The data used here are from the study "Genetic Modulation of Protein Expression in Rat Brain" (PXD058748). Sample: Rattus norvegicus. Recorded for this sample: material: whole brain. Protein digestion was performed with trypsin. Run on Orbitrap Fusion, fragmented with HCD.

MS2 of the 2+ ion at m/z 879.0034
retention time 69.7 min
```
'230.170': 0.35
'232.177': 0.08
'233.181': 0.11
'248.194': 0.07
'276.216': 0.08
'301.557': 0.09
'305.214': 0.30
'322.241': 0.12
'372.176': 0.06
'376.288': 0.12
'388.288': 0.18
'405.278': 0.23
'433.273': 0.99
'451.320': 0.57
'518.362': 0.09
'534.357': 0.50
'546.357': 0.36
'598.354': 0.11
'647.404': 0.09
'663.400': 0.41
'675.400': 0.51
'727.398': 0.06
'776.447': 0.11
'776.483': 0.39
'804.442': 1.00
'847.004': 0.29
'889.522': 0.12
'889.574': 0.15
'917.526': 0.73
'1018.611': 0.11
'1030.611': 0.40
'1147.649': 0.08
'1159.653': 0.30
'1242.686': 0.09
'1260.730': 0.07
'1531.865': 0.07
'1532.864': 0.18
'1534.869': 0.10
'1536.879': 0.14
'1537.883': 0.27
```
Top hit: (tmtpro)-QLEEILEM(ox)K(tmtpro) (99%)
Modified residues: a TMTpro tag on the N-terminus, oxidation on M8 and a TMTpro tag on K9 | Formula: C65[13C]14H135N13[15N]4O24S | Calculated mass: 1755.9938 Da | Matched intensity: 78% | Bond coverage: 8 of 8 | Protein's organism: Rattus norvegicus | Precursor neutral mass: 1755.992 Da
Annotation:
tag ion 305.21
int(LEE) 372.18
a(1) 405.28
b(1) 433.27
y(1) 451.32
a(2) 518.36
y(2)-CH4SO 534.36
b(2) 546.36
y(2) 598.35
a(3) 647.40
y(3)-CH4SO 663.40
b(3) 675.40
y(3) 727.40
a(4) 776.45
y(4)-CH4SO 776.48
b(4) 804.44
precursor-CH4SO++ 847.00
b(5) 917.53
y(6)-CH4SO 1018.61
b(6) 1030.61
y(7)-CH4SO 1147.65
b(7) 1159.65
b(8)-CH4SO 1242.69
y(8)-CH4SO 1260.73